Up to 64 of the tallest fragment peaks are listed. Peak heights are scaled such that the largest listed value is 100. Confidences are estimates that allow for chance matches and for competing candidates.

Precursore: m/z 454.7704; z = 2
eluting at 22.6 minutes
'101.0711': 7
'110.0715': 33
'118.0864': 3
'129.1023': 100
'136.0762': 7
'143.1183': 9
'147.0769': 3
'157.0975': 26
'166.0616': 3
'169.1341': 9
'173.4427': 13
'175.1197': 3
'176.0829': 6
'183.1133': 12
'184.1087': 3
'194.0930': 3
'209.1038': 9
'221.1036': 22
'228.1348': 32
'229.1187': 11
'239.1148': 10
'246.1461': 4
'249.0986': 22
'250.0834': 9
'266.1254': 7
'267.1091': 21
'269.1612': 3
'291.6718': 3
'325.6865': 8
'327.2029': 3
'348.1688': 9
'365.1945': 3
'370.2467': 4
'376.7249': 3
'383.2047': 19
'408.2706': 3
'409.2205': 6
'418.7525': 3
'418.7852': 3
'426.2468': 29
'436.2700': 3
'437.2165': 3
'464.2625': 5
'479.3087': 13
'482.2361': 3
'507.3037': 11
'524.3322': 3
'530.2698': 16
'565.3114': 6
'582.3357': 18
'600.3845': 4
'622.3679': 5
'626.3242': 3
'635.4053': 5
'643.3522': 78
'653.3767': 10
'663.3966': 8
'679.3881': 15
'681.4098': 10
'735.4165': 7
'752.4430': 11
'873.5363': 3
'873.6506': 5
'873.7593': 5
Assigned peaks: a2 at 129.1023, immonium H at 110.0715, b3 at 228.1348, b2 at 157.0975, y3 at 383.2047, y5 at 582.3357, y7 at 752.4430, y2-17 at 229.1187, y6 at 681.4098, AH internal at 209.1038, b7 at 663.3966, HQ internal at 266.1254, y7-17 at 735.4165, immonium Q at 101.0711, y5-17 at 565.3114, y2 at 246.1461, AVKA internal at 370.2467, y7(2+) at 376.7249, VKAH internal at 436.2700, y3-18 at 365.1945, y4-17 at 437.2165, y1 at 118.0864, y5(2+) at 291.6718, b4 at 327.2029
Best hit: GVAVKAHQV
Confidence in the match: 0.99
PTMs: none | Calculated mass: 907.5240 Da | Error: +2.5 ppm | Intensity explained: 46% | Protein match: DNA topoisomerase 2-alpha (TOP2A, P11388) | Position in protein: 348-356 | Taxon: Homo sapiens | Order not shown by the fragments: G1-V2, K5-A6

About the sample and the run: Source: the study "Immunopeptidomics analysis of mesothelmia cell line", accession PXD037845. Sample: Homo sapiens. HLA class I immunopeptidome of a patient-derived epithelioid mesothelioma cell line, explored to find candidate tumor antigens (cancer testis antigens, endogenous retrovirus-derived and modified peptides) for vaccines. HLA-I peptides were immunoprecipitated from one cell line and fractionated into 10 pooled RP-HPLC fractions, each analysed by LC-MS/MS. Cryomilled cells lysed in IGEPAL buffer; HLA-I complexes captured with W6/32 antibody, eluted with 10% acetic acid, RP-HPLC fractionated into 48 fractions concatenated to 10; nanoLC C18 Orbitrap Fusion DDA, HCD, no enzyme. Which protease was used? None; the peptides were measured undigested. Spectra were acquired on Orbitrap Fusion.